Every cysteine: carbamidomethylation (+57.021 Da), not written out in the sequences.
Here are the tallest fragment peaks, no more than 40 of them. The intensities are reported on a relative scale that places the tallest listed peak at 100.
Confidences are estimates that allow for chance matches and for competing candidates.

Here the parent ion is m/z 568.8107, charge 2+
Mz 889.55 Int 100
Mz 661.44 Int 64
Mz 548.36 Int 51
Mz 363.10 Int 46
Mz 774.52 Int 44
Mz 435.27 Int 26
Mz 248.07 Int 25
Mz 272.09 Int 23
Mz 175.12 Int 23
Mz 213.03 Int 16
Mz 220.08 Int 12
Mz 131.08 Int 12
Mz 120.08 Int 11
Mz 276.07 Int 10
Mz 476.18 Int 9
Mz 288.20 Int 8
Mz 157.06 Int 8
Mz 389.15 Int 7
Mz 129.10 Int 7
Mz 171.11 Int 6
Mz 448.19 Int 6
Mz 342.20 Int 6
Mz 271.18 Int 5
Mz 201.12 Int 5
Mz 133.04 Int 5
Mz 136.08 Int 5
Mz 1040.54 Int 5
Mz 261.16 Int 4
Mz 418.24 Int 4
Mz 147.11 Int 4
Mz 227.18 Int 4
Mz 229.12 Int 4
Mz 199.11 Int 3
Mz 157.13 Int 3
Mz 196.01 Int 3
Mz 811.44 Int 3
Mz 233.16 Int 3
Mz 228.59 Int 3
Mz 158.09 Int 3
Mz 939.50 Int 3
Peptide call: SCDLLLFLR, confident
Chemical formula: C51H85N13O14S; Backbone bonds with an ion: 7 of 8; Protein: Integrator complex assembly factor BRAT1 (BRAT1, Q6PJG6); Protein positions: 719-727; Taxon: Homo sapiens; Measured neutral mass: 1135.607 Da; Order taken from the database: S1-C2
Matched peaks:
m/z 889.55: y7
m/z 661.44: y5
m/z 548.36: y4
m/z 363.10: b3
m/z 774.52: y6
m/z 435.27: y3
m/z 248.07: b2
m/z 175.12: y1
m/z 220.08: a2
m/z 120.08: F immonium
m/z 276.07: internal CD
m/z 476.18: b4
m/z 288.20: y2
m/z 389.15: internal CDL
m/z 448.19: a4
m/z 342.20: internal DLL
m/z 271.18: y2-NH3
m/z 201.12: internal DL-CO
m/z 133.04: C(cam) immonium
m/z 261.16: internal LF
m/z 418.24: y3-NH3
m/z 227.18: internal LL
m/z 229.12: internal DL
m/z 233.16: internal LF-CO
m/z 158.09: y1-NH3

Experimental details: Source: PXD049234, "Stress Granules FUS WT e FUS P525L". Organism of origin: Homo sapiens. Sample details: material: stress granule immunoprecipitate; genotype: FUS wild type; treatment: anti-GFP pull-down (GFP-G3BP1); stress: sodium arsenite 0.5 mM. For digestion, trypsin was used. The fragmentation method was HCD, and the measurements were made on Orbitrap Exploris 480.